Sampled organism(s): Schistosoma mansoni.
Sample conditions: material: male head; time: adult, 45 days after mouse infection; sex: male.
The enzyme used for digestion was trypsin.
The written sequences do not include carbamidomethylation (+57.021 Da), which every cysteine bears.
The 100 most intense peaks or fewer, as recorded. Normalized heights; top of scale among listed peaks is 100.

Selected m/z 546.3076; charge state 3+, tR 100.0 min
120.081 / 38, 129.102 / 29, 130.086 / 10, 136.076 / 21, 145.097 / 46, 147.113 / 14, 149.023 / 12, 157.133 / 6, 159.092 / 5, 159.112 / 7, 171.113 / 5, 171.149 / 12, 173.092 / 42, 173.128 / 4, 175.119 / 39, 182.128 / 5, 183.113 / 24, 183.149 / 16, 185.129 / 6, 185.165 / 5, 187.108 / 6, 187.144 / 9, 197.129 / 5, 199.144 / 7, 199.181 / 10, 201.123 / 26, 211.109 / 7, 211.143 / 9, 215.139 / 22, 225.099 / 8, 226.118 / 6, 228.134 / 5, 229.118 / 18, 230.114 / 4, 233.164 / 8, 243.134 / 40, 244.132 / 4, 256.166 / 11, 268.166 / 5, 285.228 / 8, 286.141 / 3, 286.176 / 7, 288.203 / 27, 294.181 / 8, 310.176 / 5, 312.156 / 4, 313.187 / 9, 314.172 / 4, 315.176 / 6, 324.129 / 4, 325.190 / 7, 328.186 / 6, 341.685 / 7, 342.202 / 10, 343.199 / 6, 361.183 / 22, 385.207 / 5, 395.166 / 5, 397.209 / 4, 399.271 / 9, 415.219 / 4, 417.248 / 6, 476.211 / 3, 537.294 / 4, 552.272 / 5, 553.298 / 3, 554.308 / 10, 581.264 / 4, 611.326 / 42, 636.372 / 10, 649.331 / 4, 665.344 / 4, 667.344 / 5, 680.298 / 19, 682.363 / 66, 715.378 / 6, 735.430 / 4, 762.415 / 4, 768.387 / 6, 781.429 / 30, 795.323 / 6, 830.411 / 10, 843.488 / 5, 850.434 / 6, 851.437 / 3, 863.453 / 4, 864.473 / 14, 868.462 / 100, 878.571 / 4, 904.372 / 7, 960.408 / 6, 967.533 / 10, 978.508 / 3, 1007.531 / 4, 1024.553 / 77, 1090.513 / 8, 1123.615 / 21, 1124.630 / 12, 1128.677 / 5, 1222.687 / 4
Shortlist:
#1 TALEVVGVSVAGHEIR [99%]
Molecular formula: C71H121N21O23
Bonds covered: 14 of 15
Measured neutral mass: 1635.901 Da
Stretches of unproven order: T1-A2
Fragment matches:
m/z 868.462: y8
m/z 1024.553: y10
m/z 682.363: y6
m/z 145.097: a2
m/z 611.326: y5
m/z 173.092: b2
m/z 243.134: int. LE
m/z 175.119: y1
m/z 781.429: y7
m/z 288.203: y2
m/z 201.123: int. EV-CO
m/z 215.139: int. LE-CO
m/z 1123.615: y11
m/z 229.118: int. EV
m/z 171.149: int. VV-CO
m/z 256.166: int. VVG
m/z 342.202: int. LEV
m/z 967.533: y9
m/z 554.308: y4
m/z 211.109: int. EV-H2O
m/z 159.112: int. VS-CO
m/z 286.176: b3
m/z 199.144: int. VV
m/z 341.685: y6²⁺
m/z 417.248: y3
m/z 185.129: int. AL
m/z 187.108: int. VS
m/z 157.133: int. AL-CO
m/z 328.186: int. EVV
m/z 343.199: int. VGVS
m/z 395.166: int. AGHE
m/z 171.113: int. VA
m/z 268.166: b3-H2O
m/z 228.134: int. VAG
m/z 310.176: int. EVV-H2O
m/z 385.207: int. EVVG
m/z 314.172: int. ALE
m/z 415.219: b4
m/z 324.129: int. GHE
m/z 1007.531: y10-NH3
m/z 1222.687: y12
m/z 397.209: b4-H2O